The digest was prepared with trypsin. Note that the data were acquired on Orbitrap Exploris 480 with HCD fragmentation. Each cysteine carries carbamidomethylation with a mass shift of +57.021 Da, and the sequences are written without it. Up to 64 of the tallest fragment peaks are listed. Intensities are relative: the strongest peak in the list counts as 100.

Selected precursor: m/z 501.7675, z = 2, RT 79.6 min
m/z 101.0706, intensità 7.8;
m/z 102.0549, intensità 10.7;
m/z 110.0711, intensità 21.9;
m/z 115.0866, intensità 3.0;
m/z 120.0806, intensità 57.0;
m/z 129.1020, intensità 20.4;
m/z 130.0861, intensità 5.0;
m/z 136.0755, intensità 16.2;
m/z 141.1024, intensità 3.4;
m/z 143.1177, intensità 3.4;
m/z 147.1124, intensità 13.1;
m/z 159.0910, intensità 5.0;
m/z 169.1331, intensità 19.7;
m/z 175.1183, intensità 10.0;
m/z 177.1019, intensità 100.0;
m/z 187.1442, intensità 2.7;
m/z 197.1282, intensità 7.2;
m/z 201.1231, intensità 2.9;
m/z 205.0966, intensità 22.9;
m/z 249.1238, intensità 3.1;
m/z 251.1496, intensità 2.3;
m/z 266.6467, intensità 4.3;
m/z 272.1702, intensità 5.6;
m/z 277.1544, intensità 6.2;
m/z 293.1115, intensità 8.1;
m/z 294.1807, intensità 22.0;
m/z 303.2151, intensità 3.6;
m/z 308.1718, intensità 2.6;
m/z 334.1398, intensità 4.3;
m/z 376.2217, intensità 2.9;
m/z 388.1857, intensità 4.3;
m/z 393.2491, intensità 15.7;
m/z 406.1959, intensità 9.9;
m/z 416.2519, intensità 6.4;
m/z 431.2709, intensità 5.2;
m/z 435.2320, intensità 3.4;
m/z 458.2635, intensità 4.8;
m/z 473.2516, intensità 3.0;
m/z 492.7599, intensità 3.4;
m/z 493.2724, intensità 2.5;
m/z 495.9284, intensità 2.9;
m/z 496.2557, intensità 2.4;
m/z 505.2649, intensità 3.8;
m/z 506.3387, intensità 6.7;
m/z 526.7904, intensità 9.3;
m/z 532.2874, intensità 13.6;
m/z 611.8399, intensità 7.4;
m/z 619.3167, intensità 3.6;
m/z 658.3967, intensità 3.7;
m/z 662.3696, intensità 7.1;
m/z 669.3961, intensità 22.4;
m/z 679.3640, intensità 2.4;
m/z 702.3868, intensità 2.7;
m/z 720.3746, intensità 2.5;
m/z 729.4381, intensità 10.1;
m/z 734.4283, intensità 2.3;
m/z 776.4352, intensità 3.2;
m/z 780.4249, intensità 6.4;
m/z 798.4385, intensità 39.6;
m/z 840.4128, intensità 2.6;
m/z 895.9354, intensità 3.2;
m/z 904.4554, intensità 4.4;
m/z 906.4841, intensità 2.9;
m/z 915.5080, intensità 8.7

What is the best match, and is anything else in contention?
GFEYIVFK (0.99)

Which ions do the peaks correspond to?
{"immonium E": 102.0549, "immonium F": 120.0806, "y1-H2O": 129.1020, "y1-NH3": 130.0861, "immonium Y": 136.0755, "y1": 147.1124, "a2": 177.1019, "b2": 205.0966, "y2-NH3": 277.1544, "internal EY": 293.1115, "y2": 294.1807, "b3": 334.1398, "y3-NH3": 376.2217, "internal EYI-H2O": 388.1857, "y3": 393.2491, "internal EYI": 406.1959, "prec-H2O²⁺": 492.7599, "internal EYIV": 505.2649, "y5": 669.3961, "y6-H2O": 780.4249, "y6": 798.4385}

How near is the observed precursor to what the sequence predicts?
The m/z calculates to 501.7684, so the error is -1.8 ppm.